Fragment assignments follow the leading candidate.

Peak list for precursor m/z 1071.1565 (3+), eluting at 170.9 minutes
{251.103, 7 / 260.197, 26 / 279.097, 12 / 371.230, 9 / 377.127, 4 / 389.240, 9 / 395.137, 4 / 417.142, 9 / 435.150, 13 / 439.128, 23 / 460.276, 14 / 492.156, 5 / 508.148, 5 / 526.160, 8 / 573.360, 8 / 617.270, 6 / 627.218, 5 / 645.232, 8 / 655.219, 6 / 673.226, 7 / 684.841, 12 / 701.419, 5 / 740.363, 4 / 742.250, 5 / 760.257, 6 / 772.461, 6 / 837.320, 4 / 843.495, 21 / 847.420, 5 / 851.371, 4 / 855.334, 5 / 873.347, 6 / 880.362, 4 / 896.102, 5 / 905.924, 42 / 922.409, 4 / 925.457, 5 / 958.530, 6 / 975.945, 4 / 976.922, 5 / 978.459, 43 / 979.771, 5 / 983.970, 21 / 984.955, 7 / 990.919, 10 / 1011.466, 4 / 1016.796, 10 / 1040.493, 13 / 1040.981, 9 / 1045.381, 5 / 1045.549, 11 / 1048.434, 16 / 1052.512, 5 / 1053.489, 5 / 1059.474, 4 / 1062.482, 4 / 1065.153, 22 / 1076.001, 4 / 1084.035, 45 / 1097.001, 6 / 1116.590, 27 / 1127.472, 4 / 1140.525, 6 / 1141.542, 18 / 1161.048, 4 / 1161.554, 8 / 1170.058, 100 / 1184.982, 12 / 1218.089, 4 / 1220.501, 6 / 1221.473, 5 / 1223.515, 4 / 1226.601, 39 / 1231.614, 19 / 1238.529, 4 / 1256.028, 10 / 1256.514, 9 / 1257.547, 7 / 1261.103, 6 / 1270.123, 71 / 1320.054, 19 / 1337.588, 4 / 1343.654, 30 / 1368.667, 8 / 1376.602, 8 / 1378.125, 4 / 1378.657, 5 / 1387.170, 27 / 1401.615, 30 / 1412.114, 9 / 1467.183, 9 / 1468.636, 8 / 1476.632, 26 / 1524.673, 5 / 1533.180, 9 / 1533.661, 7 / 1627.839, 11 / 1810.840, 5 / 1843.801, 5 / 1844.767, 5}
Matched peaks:
260.197 y2
389.240 y3
460.276 y4
573.360 y5
701.419 y6
772.461 y7
843.495 y8
958.530 y9
1045.549 y10
1116.590 y11
1231.614 y12
1368.667 y13
684.841 y13++
1810.840 y17
905.924 y17++
983.970 y18++
1084.035 y20++
1141.542 y21++
1170.058 y22++
1226.601 y23++
1270.123 y24++
1343.654 y25++
1387.170 y26++
1467.183 y27++
978.459 y27+++
1016.796 y28+++
279.097 b2
439.128 b3
526.160 b4
673.226 b5
760.257 b6
873.347 b7
1045.381 b9
1401.615 b12
1843.801 b16
990.919 b17++
1048.434 b18++
1127.472 b20++
1184.982 b21++
1220.501 b22++
1256.028 b23++
1320.054 b24++
1376.602 b25++
1412.114 b26++
1476.632 b27++
1533.180 b28++
371.230 y3-H2O
740.363 y14-NH3++
1161.048 y22-H2O++
1161.554 y22-NH3++
1218.089 y23-NH3++
1261.103 y24-H2O++
1378.657 y26-NH3++
508.148 b4-H2O
655.219 b5-H2O
742.250 b6-H2O
855.334 b7-H2O
251.103 a2
645.232 a5
1065.153 precursor-H2O+++
377.127 int C[+57.0215]SF-H2O
395.137 int C[+57.0215]SF
Candidate: YDC[+57.0215]SFSLGDSLRPGC[+57.0215]QHDASDAAQLAELK - 99%
Mods: carbamidomethylation on C3 and carbamidomethylation on C15
Calculated monoisotopic mass: 3210.4346 Da
Stretches of unproven order: S10-L11, P13-Q16

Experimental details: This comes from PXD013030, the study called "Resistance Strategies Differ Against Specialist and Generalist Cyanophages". Sample conditions: organism: Synechococcus; treatment: cyanophage infection. Protease used: trypsin. Note that the data were acquired on Q Exactive with HCD fragmentation.